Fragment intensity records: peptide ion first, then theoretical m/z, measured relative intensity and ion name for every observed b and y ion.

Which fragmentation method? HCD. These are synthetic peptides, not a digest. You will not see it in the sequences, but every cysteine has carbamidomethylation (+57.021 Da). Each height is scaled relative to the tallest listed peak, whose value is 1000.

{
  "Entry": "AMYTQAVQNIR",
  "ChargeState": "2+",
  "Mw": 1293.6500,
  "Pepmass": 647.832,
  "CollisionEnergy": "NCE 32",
  "masses": [175.119, 203.085, 288.203, 315.190, 366.148, 402.246, 414.738, 465.262, 467.196, 530.305, 546.793, 595.254, 629.373, 666.292, 700.410, 765.360, 828.469, 929.516, 1092.580],
  "heights": [190, 410, 90, 10, 130, 210, 40, 30, 90, 510, 20, 20, 600, 40, 1000, 10, 660, 690, 380],
  "ann": ["y1", "b2", "y2", "y5++", "b3", "y3", "y7++", "y8++", "b4", "y4", "y9++", "b5", "y5", "b6", "y6", "b7", "y7", "y8", "y9"]
}

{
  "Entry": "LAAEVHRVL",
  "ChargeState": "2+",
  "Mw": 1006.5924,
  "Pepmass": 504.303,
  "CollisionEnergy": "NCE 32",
  "masses": [132.102, 185.128, 231.170, 256.166, 262.669, 312.203, 376.724, 385.208, 387.271, 389.222, 412.243, 438.756, 447.761, 484.277, 524.330, 621.336, 623.399, 752.441, 777.437, 823.478, 876.505, 894.516],
  "heights": [20, 570, 30, 190, 70, 150, 110, 110, 230, 90, 500, 80, 480, 20, 730, 30, 620, 460, 30, 1000, 20, 430],
  "ann": ["y1", "b2", "y2", "b3", "y4++", "y5++", "y6++", "b4", "y3", "b7++", "y7++", "b8++", "y8++", "b5", "y4", "b6", "y5", "y6", "b7", "y7", "b8", "y8"]
}

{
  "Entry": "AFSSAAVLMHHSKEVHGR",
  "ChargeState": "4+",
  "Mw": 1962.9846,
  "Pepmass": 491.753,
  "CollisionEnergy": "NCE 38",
  "masses": [175.119, 185.103, 219.113, 232.140, 234.638, 306.145, 362.857, 363.206, 369.199, 406.722, 444.231, 468.268, 475.252, 477.254, 500.933, 543.781, 597.310, 609.301, 665.844, 715.378, 725.405, 750.896, 786.415, 812.437, 829.931, 949.496, 1086.555, 1217.596, 1330.680],
  "heights": [270, 20, 300, 220, 20, 50, 50, 20, 270, 70, 60, 330, 530, 60, 30, 660, 290, 400, 610, 370, 300, 320, 190, 1000, 70, 910, 290, 110, 20],
  "ann": ["y1", "y3++", "b2", "y2", "y4++", "b3", "y9+++", "y6++", "y3", "y7++", "y11+++", "y4", "y8++", "y12+++", "y13+++", "y9++", "y5", "y10++", "y11++", "y12++", "y6", "y13++", "y14++", "y7", "y15++", "y8", "y9", "y10", "y11"]
}

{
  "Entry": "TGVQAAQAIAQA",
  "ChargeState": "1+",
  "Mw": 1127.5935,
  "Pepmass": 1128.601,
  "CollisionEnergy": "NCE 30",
  "masses": [218.114, 258.145, 289.151, 386.203, 457.241, 528.278, 601.330, 656.336, 727.373, 840.457, 911.495],
  "heights": [60, 140, 30, 250, 450, 510, 70, 350, 1000, 300, 150],
  "ann": ["y2", "b3", "y3", "b4", "b5", "b6", "y6", "b7", "b8", "b9", "b10"]
}

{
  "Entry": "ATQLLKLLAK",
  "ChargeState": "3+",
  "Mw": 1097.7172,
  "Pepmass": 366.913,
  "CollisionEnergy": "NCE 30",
  "masses": [147.113, 173.092, 218.150, 222.663, 286.710, 301.151, 331.234, 343.252, 399.794, 414.235, 444.318, 463.823, 514.347, 527.319, 572.413, 655.414, 685.497, 768.498, 798.581, 881.582, 926.640],
  "heights": [1000, 438, 953, 62, 109, 125, 672, 234, 328, 109, 906, 172, 531, 31, 781, 16, 844, 47, 750, 31, 31],
  "ann": ["y1", "b2", "y2", "y4++", "y5++", "b3", "y3", "y6++", "y7++", "b4", "y4", "y8++", "y9++", "b5", "y5", "b6", "y6", "b7", "y7", "b8", "y8"]
}

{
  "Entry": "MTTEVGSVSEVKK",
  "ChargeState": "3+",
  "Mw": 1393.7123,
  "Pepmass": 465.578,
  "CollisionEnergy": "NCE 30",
  "masses": [147.113, 233.095, 275.208, 295.679, 345.213, 374.276, 388.729, 417.240, 463.186, 466.774, 503.319, 531.295, 562.254, 581.819, 590.351, 632.343, 689.419, 706.308, 776.451, 833.473, 932.541, 1061.584],
  "heights": [170, 270, 210, 120, 60, 150, 60, 160, 100, 240, 180, 170, 20, 440, 840, 360, 210, 20, 200, 1000, 660, 200],
  "ann": ["y1", "b2", "y2", "y5++", "y6++", "y3", "y7++", "y8++", "b4", "y9++", "y4", "y10++", "b5", "y11++", "y5", "y12++", "y6", "b7", "y7", "y8", "y9", "y10"]
}

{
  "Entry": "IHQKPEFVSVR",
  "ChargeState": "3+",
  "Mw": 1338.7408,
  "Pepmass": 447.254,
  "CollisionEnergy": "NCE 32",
  "masses": [175.119, 251.150, 274.187, 361.219, 367.203, 379.209, 417.229, 440.737, 460.288, 481.277, 507.304, 545.306, 607.356, 613.836, 736.399, 833.452, 961.547, 1089.605],
  "heights": [342, 708, 73, 976, 24, 171, 342, 49, 732, 122, 24, 73, 683, 293, 195, 1000, 146, 49],
  "ann": ["y1", "b2", "y2", "y3", "b6++", "b3", "y7++", "b7++", "y4", "y8++", "b4", "y9++", "y5", "y10++", "y6", "y7", "y8", "y9"]
}

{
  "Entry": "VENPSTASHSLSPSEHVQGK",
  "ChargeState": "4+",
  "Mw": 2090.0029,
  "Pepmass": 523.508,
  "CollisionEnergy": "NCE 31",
  "masses": [147.113, 204.134, 229.118, 284.664, 332.193, 343.161, 392.701, 431.261, 441.227, 484.743, 522.262, 551.273, 568.320, 583.624, 584.801, 621.638, 653.331, 696.847, 697.363, 732.365, 782.889, 784.395, 826.405, 874.932, 881.448, 968.480, 1081.564, 1168.596],
  "heights": [170, 160, 1000, 80, 170, 140, 40, 150, 430, 250, 60, 100, 170, 790, 40, 100, 170, 180, 200, 160, 270, 120, 400, 390, 600, 320, 80, 60],
  "ann": ["y1", "y2", "b2", "y5++", "y3", "b3", "y7++", "y4", "y8++", "y9++", "y15+++", "y16+++", "y5", "y17+++", "y11++", "y18+++", "y12++", "y13++", "y6", "y14++", "y15++", "y7", "y16++", "y17++", "y8", "y9", "y10", "y11"]
}

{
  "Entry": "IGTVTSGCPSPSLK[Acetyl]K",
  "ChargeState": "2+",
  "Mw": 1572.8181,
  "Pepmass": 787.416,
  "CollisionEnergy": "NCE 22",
  "masses": [147.113, 272.160, 317.218, 371.229, 430.302, 472.277, 517.334, 559.309, 602.306, 614.387, 616.330, 651.840, 701.419, 702.364, 730.874, 776.361, 798.472, 873.413, 958.503, 960.445, 1015.524, 1102.556, 1144.530, 1203.604, 1257.614, 1302.672, 1427.720, 1460.741],
  "heights": [160, 120, 190, 150, 40, 110, 10, 80, 90, 280, 60, 170, 30, 150, 140, 270, 1000, 10, 230, 120, 570, 690, 40, 930, 120, 60, 150, 10],
  "ann": ["y1", "b3", "y2", "b4", "y3", "b5", "y4", "b6", "y11++", "y5", "b7", "y12++", "y6", "y13++", "y14++", "b8", "y7", "b9", "y8", "b10", "y9", "y10", "b12", "y11", "b13", "y12", "b14", "y14"]
}

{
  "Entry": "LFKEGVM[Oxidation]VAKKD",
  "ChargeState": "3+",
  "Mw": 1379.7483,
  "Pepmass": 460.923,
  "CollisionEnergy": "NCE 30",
  "masses": [134.045, 261.160, 262.140, 280.674, 354.191, 390.235, 403.726, 411.215, 432.236, 496.758, 518.297, 560.340, 560.805, 575.319, 634.339, 674.387, 707.376, 806.444, 821.423, 863.466, 992.508],
  "heights": [90, 150, 370, 20, 140, 140, 20, 60, 100, 140, 30, 190, 1000, 30, 950, 70, 110, 10, 20, 110, 190],
  "ann": ["y1", "b2", "y2", "y5++", "y6++", "y3", "y7++", "b7++", "y8++", "y9++", "b4", "y5", "y10++", "b5", "y11++", "b6", "y6", "y7", "b7", "y8", "y9"]
}

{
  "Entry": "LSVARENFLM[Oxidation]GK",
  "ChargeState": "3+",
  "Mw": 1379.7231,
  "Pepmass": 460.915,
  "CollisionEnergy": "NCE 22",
  "masses": [201.123, 464.254, 505.758, 541.277, 590.811, 634.327],
  "heights": [140, 20, 20, 230, 830, 1000],
  "ann": ["b2", "y4", "y8++", "y9++", "y10++", "y11++"]
}

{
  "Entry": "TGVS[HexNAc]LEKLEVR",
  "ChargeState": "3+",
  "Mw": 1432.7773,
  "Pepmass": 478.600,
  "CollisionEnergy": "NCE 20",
  "masses": [159.076, 175.119, 258.145, 274.187, 403.230, 516.314, 588.827, 638.361, 644.409, 666.872, 773.452, 886.536],
  "heights": [400, 230, 290, 1000, 160, 260, 550, 700, 250, 610, 260, 70],
  "ann": ["b2", "y1", "b3", "y2", "y3", "y4", "y8++", "y9++", "y5", "y10++", "y6", "y7"]
}

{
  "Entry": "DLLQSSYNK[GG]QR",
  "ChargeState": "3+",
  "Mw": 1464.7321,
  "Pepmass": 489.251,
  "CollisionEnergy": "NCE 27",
  "masses": [175.119, 229.118, 273.161, 303.178, 330.183, 342.202, 411.714, 455.230, 498.746, 545.315, 557.293, 562.776, 619.318, 659.358, 822.422, 909.454, 996.486],
  "heights": [160, 780, 50, 350, 60, 110, 120, 90, 360, 240, 20, 300, 630, 610, 210, 340, 1000],
  "ann": ["y1", "b2", "y3++", "y2", "y4++", "b3", "y5++", "y6++", "y7++", "y3", "b5", "y8++", "y9++", "y4", "y5", "y6", "y7"]
}

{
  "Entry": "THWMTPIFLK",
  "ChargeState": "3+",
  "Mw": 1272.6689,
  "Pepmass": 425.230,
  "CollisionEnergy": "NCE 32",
  "masses": [147.113, 239.114, 260.197, 278.620, 309.205, 329.144, 407.265, 425.193, 520.349, 556.234, 617.402, 657.281, 718.450],
  "heights": [190, 630, 160, 20, 170, 30, 350, 1000, 140, 140, 330, 60, 20],
  "ann": ["y1", "b2", "y2", "b4++", "y5++", "b5++", "y3", "b3", "y4", "b4", "y5", "b5", "y6"]
}